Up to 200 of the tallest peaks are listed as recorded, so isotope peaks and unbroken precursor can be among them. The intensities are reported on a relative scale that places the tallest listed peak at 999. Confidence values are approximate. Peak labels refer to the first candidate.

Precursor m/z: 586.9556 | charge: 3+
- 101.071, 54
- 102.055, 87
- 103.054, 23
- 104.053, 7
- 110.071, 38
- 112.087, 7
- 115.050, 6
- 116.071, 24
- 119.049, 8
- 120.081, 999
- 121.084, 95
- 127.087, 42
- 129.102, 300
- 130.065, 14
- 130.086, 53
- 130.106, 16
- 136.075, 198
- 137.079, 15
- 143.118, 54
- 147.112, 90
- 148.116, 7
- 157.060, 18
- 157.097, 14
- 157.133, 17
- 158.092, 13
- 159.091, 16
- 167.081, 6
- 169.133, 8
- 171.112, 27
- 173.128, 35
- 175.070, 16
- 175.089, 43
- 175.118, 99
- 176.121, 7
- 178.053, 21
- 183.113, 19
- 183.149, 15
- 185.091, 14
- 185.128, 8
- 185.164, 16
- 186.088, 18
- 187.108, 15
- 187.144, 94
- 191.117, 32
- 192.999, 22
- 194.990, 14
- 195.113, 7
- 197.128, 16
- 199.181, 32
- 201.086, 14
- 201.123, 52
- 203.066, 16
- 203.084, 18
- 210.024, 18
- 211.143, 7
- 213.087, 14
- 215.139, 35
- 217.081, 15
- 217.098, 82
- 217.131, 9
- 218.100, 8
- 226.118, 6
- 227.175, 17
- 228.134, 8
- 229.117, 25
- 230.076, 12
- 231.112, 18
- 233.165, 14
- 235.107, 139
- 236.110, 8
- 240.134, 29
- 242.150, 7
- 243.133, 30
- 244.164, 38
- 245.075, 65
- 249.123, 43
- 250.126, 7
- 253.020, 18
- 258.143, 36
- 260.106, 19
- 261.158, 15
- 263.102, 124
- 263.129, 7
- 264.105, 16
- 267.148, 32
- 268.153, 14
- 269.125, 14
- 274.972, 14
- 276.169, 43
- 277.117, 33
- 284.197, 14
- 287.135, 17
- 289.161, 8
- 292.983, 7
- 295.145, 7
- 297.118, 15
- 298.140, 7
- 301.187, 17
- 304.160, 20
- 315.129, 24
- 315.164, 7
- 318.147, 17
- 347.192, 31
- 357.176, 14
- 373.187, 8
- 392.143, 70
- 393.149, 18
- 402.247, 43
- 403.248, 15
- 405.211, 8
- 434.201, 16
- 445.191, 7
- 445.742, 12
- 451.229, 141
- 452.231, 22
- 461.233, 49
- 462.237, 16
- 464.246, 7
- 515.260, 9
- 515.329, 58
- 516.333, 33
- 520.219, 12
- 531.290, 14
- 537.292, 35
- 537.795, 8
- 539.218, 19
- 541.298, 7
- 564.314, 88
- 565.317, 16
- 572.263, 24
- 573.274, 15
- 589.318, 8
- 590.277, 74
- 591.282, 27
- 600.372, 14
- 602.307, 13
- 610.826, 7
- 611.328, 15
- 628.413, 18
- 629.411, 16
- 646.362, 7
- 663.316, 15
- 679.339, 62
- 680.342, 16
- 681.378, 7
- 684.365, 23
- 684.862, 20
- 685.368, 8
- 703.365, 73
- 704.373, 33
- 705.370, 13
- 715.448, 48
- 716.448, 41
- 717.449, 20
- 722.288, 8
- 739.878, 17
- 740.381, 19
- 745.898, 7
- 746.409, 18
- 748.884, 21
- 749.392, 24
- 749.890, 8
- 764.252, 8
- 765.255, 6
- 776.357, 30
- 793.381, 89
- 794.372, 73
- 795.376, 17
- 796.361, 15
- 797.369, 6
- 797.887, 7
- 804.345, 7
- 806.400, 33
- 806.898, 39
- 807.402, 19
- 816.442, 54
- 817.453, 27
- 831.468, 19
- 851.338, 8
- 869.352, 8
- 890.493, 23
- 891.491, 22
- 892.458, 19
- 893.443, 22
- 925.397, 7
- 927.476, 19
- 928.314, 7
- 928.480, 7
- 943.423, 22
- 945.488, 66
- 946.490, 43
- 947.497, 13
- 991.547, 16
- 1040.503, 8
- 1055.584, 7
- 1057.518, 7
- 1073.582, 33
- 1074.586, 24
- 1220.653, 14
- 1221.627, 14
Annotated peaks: Imm-E = 102.06, Imm-F = 120.08, Imm-F 13C = 121.08, y1-H2O = 129.10, y1-NH3 = 130.09, y1-H2O 13C = 130.11, y1 = 147.11, y1 13C = 148.12, internal-NA-CO = 158.09, internal-NA = 186.09, internal-LL-CO = 199.18, internal-AE = 201.09, internal-EL-CO = 215.14, internal-DE-CO = 217.08, internal-LL = 227.18, a2 = 235.11, a2 13C = 236.11, internal-EL = 243.13, internal-DE = 245.08, internal-EF-CO = 249.12, internal-EF-CO 13C = 250.13, y2-H2O = 258.14, b2 = 263.10, b2 13C = 264.11, internal-FF-CO = 267.15, internal-FF-CO 13C = 268.15, internal-FK = 276.17, internal-EF = 277.12, y5-NH3^2 = 287.14, internal-FF = 295.15, internal-ENA-H2O = 297.12, internal-ENA = 315.13, y3 = 347.19, internal-LEN = 357.18, b3 = 392.14, b3 13C = 393.15, internal-FKE = 405.21, y4 = 461.23, y4 13C = 462.24, y8-H2O^2 = 464.25, y9^2 = 537.29, y9^2 13C = 537.80, b4 = 539.22, y5-H2O = 572.26, y5 = 590.28, y5 13C = 591.28, y10-NH3^2 = 602.31, y10^2 = 610.83, y11^2 = 684.37, y11^2 13C = 684.86, y11^2 13C2 = 685.37, y6 = 703.37, y6 13C = 704.37, y6 13C2 = 705.37, y12-H2O^2 = 739.88, y12-NH3^2 = 740.38, y12^2 = 748.88, y12^2 13C = 749.39, y12^2 13C2 = 749.89, b6-H2O = 796.36, b6-H2O 13C = 797.37, b13-H2O^2 = 797.89, y13^2 = 806.40, y13^2 13C = 806.90, y13^2 13C2 = 807.40, y7 = 816.44, b7-H2O = 925.40, y8-H2O = 927.48, y8-H2O 13C = 928.48, b7 = 943.42, y8 = 945.49, y8 13C = 946.49, y8 13C2 = 947.50, y9-H2O = 1055.58, y9 = 1073.58, y9 13C = 1074.59, y10 = 1220.65
Potential peptides:
1. FDEFFKELLENAEK 99%
Chemical formula: C82H119N17O26; Mass error: -3.5 ppm; Share of listed intensity explained: 55%; Bonds covered: 12 of 13; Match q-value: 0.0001

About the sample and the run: Species listed for the study: Homo sapiens and Mus musculus. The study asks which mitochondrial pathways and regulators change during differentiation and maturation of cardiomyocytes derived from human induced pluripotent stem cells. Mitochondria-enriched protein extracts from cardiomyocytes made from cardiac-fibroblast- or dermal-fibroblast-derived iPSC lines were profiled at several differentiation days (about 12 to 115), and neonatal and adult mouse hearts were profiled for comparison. Experimental condition: material: iPSC-derived cardiomyocytes; time: day 13 of differentiation; extract: mitochondria-enriched protein extract. The digestion used trypsin. The peptides were measured on Q Exactive.